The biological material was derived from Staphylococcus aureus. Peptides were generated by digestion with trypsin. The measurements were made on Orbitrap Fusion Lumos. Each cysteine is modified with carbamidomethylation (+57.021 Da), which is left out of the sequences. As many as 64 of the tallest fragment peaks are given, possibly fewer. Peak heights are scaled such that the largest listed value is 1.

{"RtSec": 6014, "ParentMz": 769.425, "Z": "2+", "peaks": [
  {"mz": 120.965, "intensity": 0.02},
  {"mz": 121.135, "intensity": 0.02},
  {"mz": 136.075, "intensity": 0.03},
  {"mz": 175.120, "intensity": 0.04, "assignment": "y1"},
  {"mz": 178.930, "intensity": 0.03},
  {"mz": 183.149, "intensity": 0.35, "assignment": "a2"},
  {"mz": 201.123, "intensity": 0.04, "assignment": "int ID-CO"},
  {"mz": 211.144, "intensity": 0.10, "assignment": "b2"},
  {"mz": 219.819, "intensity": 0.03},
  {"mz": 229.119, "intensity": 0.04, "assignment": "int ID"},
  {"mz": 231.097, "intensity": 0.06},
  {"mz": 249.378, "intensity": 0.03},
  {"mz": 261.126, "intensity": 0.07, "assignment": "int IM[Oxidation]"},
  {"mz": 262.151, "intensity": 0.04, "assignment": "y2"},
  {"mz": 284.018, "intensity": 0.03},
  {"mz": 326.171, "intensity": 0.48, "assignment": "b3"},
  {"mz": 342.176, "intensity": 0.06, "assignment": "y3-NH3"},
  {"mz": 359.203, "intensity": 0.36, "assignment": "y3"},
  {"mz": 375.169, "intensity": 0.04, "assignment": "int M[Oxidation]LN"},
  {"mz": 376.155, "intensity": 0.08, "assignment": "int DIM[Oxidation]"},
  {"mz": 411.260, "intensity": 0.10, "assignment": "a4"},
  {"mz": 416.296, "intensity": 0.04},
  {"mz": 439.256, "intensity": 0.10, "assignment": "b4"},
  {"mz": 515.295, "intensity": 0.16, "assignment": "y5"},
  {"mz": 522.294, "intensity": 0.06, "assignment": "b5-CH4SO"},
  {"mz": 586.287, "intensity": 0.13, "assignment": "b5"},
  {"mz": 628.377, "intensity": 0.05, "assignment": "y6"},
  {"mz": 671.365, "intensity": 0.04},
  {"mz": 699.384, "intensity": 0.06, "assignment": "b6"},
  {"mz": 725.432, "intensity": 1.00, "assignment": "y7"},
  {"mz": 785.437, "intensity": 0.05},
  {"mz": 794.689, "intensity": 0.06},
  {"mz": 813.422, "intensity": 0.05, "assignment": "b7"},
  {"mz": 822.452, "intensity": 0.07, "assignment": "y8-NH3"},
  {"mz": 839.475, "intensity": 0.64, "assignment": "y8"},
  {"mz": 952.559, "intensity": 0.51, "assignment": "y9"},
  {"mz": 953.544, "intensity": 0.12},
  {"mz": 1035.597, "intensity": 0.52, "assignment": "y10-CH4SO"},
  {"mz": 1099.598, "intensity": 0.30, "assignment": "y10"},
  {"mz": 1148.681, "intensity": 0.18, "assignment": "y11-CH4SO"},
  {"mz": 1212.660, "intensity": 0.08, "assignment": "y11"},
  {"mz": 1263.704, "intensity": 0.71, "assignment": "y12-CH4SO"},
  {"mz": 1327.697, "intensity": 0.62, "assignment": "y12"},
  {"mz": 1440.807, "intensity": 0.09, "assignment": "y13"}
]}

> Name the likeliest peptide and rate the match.
PIDIM[Oxidation]LNPLGVPSR
Assignment confidence: 99%

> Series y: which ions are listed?
y1, y2, y3, y5, y6, y7, y8, y9, y10, y11, y12 and y13.

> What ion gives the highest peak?
The ion y7 accounts for m/z 725.432: the last 7 residues (PLGVPSR), charge 1+.